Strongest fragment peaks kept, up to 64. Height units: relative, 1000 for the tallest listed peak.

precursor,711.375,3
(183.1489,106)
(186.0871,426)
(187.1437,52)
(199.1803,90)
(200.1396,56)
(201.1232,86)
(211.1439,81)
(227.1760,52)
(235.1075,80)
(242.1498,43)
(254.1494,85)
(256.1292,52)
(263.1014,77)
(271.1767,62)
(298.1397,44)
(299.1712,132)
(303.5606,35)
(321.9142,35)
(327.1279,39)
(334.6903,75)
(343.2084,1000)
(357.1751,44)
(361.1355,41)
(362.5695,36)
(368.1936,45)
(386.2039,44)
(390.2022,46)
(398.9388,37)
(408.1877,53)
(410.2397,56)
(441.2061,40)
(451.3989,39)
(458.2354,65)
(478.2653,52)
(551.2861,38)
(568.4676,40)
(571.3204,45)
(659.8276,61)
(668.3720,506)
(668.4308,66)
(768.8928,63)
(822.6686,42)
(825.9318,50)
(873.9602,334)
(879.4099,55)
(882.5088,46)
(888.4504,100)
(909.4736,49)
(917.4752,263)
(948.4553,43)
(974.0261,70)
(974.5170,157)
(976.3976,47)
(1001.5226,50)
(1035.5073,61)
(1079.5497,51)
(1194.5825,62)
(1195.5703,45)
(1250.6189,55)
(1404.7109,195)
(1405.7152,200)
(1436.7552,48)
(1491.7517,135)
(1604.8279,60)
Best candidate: not identified
Measured neutral mass: 2131.103 Da

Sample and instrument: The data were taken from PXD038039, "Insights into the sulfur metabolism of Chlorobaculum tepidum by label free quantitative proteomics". This one is from Chlorobaculum tepidum TLS. Recorded for this sample: material: whole cell lysate; time: 40 hours post incubation. Proteins were subjected to digestion with trypsin. The method of fragmentation was HCD.